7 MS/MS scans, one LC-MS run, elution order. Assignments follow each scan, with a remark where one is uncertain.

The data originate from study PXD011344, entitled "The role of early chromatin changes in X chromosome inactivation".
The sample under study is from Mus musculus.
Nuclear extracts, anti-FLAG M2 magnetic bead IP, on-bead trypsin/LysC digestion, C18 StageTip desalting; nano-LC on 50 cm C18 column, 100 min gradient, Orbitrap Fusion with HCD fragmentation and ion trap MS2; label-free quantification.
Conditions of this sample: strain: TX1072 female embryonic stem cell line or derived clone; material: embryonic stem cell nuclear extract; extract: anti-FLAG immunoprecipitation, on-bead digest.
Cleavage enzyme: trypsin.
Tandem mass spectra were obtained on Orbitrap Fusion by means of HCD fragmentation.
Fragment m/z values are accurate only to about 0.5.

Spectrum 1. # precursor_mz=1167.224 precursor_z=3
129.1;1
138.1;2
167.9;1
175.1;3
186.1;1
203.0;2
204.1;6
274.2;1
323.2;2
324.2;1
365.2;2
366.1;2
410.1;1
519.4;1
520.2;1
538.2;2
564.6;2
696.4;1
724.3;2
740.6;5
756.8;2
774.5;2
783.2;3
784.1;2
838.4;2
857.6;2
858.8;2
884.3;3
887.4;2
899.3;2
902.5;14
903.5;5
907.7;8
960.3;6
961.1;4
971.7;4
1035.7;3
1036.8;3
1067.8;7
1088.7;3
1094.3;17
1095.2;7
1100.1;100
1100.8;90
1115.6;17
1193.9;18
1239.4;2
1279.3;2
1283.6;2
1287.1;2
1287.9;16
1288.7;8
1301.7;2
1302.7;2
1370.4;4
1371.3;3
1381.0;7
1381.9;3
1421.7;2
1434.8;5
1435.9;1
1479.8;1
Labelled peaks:
| m/z | ion |
|---|---|
| 907.7 | y(16)^2 |
| 971.7 | y(17)^2 |
| 1067.8 | y(27)^3 |
| 1094.3 | y(28)-H2O^3 or y(28)-NH3^3 |
| 1100.1 | y(28)^3 |
| 1100.8 | y(19)^2 |
| 1193.9 | b(20)^2 |
| 1239.4 | y(21)^2 |
| 1287.9 | y(22)^2 |
| 1381.0 | y(23)^2 |
Likeliest peptide: MAPPQSQWPNYEEKPHVHTESN[Deamidated]HSSIAIQR 0.30; MAPPQSQWPNYEEKPHVHTESNHSSIAIQR as its M+1 isotope 0.25; MAPPQSQWPN[Deamidated]YEEKPHVHTESNHSSIAIQR 0.10; MAPPQSQ[Deamidated]WPNYEEKPHVHTESNHSSIAIQR 0.05

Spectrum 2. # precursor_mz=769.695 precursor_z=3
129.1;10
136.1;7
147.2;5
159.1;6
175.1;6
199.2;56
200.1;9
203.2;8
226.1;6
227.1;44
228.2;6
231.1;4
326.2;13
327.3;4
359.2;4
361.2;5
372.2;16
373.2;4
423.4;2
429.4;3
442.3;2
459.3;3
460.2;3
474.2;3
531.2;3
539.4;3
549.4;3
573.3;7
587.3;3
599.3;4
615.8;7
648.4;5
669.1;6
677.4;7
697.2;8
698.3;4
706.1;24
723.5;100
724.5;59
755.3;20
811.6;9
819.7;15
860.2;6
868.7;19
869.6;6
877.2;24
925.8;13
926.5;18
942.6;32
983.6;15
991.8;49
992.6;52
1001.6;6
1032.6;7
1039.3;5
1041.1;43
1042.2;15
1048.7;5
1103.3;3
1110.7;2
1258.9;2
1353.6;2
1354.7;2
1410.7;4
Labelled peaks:
| m/z | ion |
|---|---|
| 129.1 | y(1)-H2O |
| 147.2 | y(1) |
| 199.2 | a(2) |
| 227.1 | b(2) |
| 326.2 | b(3) |
| 372.2 | y(3) |
| 373.2 | y(3) M+1 |
| 539.4 | y(4) |
| 549.4 | y(9)^2 |
| 599.3 | y(6)-H3PO4 |
| 677.4 | y(12)-H3PO4^2 |
| 697.2 | y(6) |
| 698.3 | y(6) M+1 |
| 706.1 | y(13)-H3PO4^2 |
| 811.6 | y(14)^2 |
| 819.7 | y(15)-H3PO4^2 |
| 868.7 | y(15)^2 |
| 877.2 | y(16)-H3PO4^2 |
| 925.8 | y(16)^2 |
| 942.6 | y(17)-H3PO4^2 |
| 991.8 | y(17)^2 |
| 1041.1 | y(18)^2 |
| 1048.7 | y(19)-H3PO4^2 |
| 1353.6 | y(12)-H3PO4 |
| 1410.7 | y(13)-H3PO4 |
Likeliest peptide: LIVMDNLGPEQERDTGS[Phospho]PQK 0.80; LIVMDNLGPEQERDT[Phospho]GSPQK 0.20
These differ only in where the modification sits.

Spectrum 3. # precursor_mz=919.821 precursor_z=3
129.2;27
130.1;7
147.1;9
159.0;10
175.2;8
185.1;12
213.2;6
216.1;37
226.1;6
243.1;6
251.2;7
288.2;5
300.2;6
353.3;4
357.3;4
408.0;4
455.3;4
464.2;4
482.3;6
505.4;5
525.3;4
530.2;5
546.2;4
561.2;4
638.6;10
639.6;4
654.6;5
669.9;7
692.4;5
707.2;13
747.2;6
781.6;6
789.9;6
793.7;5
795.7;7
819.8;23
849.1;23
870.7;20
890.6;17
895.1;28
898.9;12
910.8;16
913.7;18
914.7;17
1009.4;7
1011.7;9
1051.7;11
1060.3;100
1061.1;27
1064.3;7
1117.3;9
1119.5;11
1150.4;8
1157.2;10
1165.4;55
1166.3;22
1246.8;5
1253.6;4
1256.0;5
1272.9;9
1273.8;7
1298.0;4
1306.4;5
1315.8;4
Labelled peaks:
| m/z | ion |
|---|---|
| 129.2 | y(1)-H2O |
| 147.1 | y(1) |
| 185.1 | a(2) |
| 213.2 | b(2) |
| 300.2 | b(3) |
| 505.4 | y(9)^2 |
| 525.3 | b(5) |
| 638.6 | b(6) |
| 639.6 | b(6) M+1 |
| 669.9 | y(12)^2 |
| 707.2 | y(20)^3 |
| 819.8 | y(15)^2 or y(23)^3 |
| 849.1 | y(24)^3 |
| 913.7 | parent-H2O^3 |
| 1009.4 | y(9) |
| 1011.7 | y(19)^2 |
| 1060.3 | y(20)^2 |
| 1119.5 | b(11) |
| 1165.4 | y(22)^2 |
| 1272.9 | y(24)^2 |
Likeliest peptide: VISKPLPGPTEPSDTLDSIRGFSNTK as its M+1 isotope 0.90
Elemental formula: C121H198N32O41
Matched intensity: 47%

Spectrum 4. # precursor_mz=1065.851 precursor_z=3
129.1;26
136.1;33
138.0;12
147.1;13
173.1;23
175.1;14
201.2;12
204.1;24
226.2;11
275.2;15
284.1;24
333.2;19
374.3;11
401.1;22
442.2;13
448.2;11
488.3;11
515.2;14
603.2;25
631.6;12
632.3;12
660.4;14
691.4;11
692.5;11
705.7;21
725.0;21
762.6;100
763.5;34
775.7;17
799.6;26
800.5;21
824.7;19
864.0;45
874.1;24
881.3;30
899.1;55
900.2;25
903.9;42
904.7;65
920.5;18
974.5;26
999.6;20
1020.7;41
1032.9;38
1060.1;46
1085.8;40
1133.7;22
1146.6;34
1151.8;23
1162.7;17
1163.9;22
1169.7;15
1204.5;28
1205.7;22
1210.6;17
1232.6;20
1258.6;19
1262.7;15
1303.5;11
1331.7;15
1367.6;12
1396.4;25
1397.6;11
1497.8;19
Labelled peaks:
| m/z | ion |
|---|---|
| 129.1 | y(1)-H2O |
| 136.1 | immonium Y |
| 147.1 | y(1) |
| 173.1 | a(2) |
| 201.2 | b(2) |
| 275.2 | y(2) |
| 374.3 | y(3) |
| 603.2 | b(10)^2 |
| 632.3 | b(5) |
| 691.4 | y(6) |
| 725.0 | y(14)^2 |
| 775.7 | y(15)^2 |
| 874.1 | b(14)^2 |
| 974.5 | b(8) |
| 1020.7 | y(10) |
| 1133.7 | y(11) |
| 1204.5 | b(10) |
| 1262.7 | y(12) |
| 1367.6 | b(11) |
| 1497.8 | y(26)^2 |
Likeliest peptide: TVFRQENVDDYYDTGEELGSGQFAVVKK as its M+1 isotope 0.99
Elemental formula: C141H212N36O49
Matched intensity: 27%

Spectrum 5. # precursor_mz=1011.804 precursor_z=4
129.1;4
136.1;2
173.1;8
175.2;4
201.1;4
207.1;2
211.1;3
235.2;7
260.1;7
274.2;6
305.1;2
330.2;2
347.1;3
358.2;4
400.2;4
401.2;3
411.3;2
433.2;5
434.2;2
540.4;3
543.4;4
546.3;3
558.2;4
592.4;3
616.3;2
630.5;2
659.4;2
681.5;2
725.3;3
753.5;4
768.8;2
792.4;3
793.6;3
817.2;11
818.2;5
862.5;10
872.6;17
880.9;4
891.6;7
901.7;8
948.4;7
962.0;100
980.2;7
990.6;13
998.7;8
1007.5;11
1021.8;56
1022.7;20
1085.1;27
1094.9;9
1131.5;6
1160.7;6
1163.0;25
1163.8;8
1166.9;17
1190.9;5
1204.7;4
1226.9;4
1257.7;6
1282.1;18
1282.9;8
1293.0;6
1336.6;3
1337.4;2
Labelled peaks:
| m/z | ion |
|---|---|
| 173.1 | a(2) |
| 175.2 | y(1) |
| 201.1 | b(2) |
| 274.2 | y(2) |
| 411.3 | b(4) |
| 540.4 | b(5)-H2O |
| 558.2 | b(5) |
| 630.5 | b(12)^2 |
| 792.4 | b(7) |
| 817.2 | y(15)^2 |
| 862.5 | y(24)^3 |
| 990.6 | y(28)^3 |
| 1007.5 | parent-H2O^4 |
| 1021.8 | y(19)^2 |
| 1163.0 | y(33)^3 |
| 1282.1 | y(36)^3 |
| 1293.0 | y(24)^2 |
Likeliest peptide: TVPLFPHPSVPSLSPTESKPALQPSPPTSPVRTPLEVR as its M+1 isotope 0.90
Elemental formula: C184H296N48O54
Matched intensity: 34%

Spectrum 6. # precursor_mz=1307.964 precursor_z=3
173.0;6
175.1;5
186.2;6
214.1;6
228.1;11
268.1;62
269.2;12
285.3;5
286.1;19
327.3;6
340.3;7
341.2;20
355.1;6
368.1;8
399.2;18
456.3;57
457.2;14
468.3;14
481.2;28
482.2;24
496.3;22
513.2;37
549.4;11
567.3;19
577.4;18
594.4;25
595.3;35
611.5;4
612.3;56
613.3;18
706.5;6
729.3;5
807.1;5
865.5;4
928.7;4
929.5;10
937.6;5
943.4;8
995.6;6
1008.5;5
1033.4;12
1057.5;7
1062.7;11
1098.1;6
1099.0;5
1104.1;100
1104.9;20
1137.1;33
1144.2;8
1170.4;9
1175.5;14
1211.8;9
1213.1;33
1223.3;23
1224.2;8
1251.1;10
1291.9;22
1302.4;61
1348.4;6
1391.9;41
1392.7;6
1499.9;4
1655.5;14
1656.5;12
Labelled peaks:
| m/z | ion |
|---|---|
| 173.0 | b(2) |
| 175.1 | y(1) |
| 214.1 | y(2)-H2O |
| 268.1 | b(3)-H2O |
| 286.1 | b(3) |
| 399.2 | b(4) |
| 456.3 | y(4) |
| 457.2 | y(4) M+1 |
| 496.3 | b(5)-NH3 |
| 513.2 | b(5) |
| 594.4 | b(6)-H2O |
| 595.3 | b(6)-NH3 |
| 612.3 | b(6) |
| 613.3 | b(6) M+1 |
| 729.3 | y(7) |
| 865.5 | y(16)^2 |
| 929.5 | y(9) |
| 937.6 | b(9) |
| 943.4 | y(17)^2 |
| 995.6 | y(28)^3 |
| 1033.4 | y(29)^3 |
| 1057.5 | y(10) |
| 1104.1 | y(31)^3 |
| 1137.1 | y(32)^3 |
| 1144.2 | y(21)^2 |
| 1170.4 | y(11) or y(22)-H2O^2 |
| 1211.8 | b(23)^2 |
| 1213.1 | y(34)^3 |
| 1223.3 | y(23)^2 |
| 1291.9 | y(24)^2 |
| 1391.9 | y(26)^2 |
| 1499.9 | y(14) |
| 1655.5 | y(31)^2 |
Likeliest peptide: ATLLNVPDLSDSIHSANASERDDISEIQSLASDHSGR as its M+1 isotope 0.60; ATLLNVPDLSDSIHSAN[Deamidated]ASERDDISEIQSLASDHSGR 0.15; ATLLNVPDLSDSIHSANASER[Deamidated]DDISEIQSLASDHSGR 0.05

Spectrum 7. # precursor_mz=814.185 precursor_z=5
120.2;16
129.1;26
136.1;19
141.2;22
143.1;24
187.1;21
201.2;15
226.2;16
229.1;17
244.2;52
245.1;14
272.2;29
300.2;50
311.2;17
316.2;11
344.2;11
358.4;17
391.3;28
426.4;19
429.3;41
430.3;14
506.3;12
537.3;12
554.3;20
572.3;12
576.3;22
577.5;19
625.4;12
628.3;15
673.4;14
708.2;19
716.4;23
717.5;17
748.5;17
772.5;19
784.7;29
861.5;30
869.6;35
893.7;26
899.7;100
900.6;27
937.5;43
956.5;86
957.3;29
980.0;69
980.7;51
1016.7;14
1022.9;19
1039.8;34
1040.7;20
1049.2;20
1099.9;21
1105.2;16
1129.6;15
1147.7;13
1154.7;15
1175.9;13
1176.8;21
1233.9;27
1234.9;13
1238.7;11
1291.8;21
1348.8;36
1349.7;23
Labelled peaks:
| m/z | ion |
|---|---|
| 120.2 | immonium F |
| 129.1 | y(1)-H2O |
| 136.1 | immonium Y |
| 226.2 | y(2)-H2O |
| 244.2 | y(2) |
| 272.2 | a(2) |
| 300.2 | b(2) |
| 391.3 | y(3) |
| 429.3 | b(3) |
| 430.3 | b(3) M+1 |
| 506.3 | y(4) |
| 576.3 | b(4) |
| 673.4 | b(5) |
| 708.2 | y(11)^2 |
| 748.5 | y(6) |
| 772.5 | b(6) |
| 784.7 | y(19)^3 |
| 861.5 | y(21)^3 |
| 899.7 | y(22)^3 |
| 937.5 | y(23)^3 |
| 956.5 | y(24)^3 |
| 980.0 | y(25)^3 |
| 1022.9 | y(26)^3 |
| 1039.8 | y(8) or y(16)^2 |
| 1129.6 | b(9) |
| 1147.7 | y(18)^2 |
| 1154.7 | y(9) |
| 1233.9 | y(20)^2 |
| 1348.8 | y(22)^2 |
Likeliest peptide: LWEFPVNNEAGLDDDGSEFHEHIFLDKYLEDFPK as its M+1 isotope 0.98
Elemental formula: C188H261N43O59
Matched intensity: 57%